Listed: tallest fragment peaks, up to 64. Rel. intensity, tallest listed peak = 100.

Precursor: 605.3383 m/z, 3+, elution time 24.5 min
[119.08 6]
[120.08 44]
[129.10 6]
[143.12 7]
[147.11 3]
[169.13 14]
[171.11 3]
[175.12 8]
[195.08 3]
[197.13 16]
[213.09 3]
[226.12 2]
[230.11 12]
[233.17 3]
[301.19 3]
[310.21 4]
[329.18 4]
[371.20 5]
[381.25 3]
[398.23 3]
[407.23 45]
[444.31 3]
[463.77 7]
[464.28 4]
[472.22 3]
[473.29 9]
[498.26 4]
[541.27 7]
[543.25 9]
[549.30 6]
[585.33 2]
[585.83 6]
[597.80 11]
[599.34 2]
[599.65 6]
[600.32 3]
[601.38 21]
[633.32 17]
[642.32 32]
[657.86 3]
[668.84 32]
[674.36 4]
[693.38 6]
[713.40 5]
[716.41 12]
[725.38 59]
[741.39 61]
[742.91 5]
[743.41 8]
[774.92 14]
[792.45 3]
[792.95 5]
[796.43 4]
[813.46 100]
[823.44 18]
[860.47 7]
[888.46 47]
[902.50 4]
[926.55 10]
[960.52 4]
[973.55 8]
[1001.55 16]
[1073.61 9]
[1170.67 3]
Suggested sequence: ERADAVVFLPDKNLAR 98%
Molecular formula: C80H132N24O24 | Calculated monoisotopic mass: 1812.9846 Da | Precursor mass error: +4.6 ppm | Matched intensity: 61% | Bond coverage: 10 of 15 | Observed mass: 1812.993 Da | Order taken from the database: E1-D4, N13-A15
Fragment annotation: 175.12 -> y1 +R | 473.29 -> y4 +NLA | 601.38 -> y5 +K | 301.19 -> y5^2 | 716.41 -> y6 +D | 813.46 -> y7 +P | 407.23 -> y7^2 | 926.55 -> y8 +L | 463.77 -> y8^2 | 1073.61 -> y9 +F | 472.22 -> b4 | 543.25 -> b5 +A | 642.32 -> b6 +V | 741.39 -> b7 +V | 371.20 -> b7^2 | 888.46 -> b8 +F | 1001.55 -> b9 +L | 796.43 -> y7-NH3 | 398.23 -> y7-H2O^2 | 713.40 -> a7 | 860.47 -> a8 | 973.55 -> a9 | 599.34 -> precursor-H2O^3 | 143.12 -> int(AV-CO) | 171.11 -> int(AV) | 213.09 -> int(PD) | 120.08 -> imm(F)

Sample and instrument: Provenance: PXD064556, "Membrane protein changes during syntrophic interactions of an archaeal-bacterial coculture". Organisms in this study: Nitratidesulfovibrio vulgaris str. Hildenborough and Methanococcus maripaludis S2. Recorded for this sample: material: whole cells; medium: CCMA medium, anaerobic, 37 °C; time: stationary phase. The sample was digested using trypsin. Recorded with HCD fragmentation (instrument: Orbitrap Exploris 480).